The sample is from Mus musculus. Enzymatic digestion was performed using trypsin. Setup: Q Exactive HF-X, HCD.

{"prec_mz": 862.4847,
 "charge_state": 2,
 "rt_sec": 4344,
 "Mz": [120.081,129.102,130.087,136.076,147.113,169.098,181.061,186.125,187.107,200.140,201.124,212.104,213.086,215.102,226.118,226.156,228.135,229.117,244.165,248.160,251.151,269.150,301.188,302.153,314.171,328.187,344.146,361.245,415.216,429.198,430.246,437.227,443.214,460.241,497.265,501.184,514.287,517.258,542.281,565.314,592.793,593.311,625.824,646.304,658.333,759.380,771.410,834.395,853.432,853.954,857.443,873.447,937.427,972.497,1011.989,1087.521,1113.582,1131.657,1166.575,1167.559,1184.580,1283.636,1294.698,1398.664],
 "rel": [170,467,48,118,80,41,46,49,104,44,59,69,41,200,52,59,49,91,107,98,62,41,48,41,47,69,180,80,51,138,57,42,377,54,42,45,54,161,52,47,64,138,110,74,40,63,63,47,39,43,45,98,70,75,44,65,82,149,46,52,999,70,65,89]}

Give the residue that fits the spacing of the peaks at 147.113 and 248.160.
Here the gap is 101.047, a match for threonine (T) with its residue mass of 101.048.

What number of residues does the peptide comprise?
Number of residues: 14.

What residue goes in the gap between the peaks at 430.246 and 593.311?
The peaks are 163.065 apart, matching tyrosine (Y) with residue mass 163.063.

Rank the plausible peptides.
KGLMYPYIFHILTK
Chance of being right: 99%

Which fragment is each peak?
129.102	y1-H2O+
120.081	immonium F
1131.657	y9+
593.311	b5+
136.076	immonium Y
625.824	b10++
248.160	y2+
1113.582	b9+
147.113	y1+
361.245	y3+
430.246	b4+
186.125	b2+
130.087	y1-NH3+
565.314	a5+
302.153	internal GLM
169.098	b2-NH3+
658.333	internal PYIFH
853.432	b7+

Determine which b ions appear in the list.
b2, b4, b5, b7, b9 and b10.

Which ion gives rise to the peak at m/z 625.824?
m/z 625.824 = b10++; the first 10 residues (KGLMYPYIFH), charge 2+.

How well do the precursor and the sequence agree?
Error +1.0 ppm vs. calculated m/z 862.4838.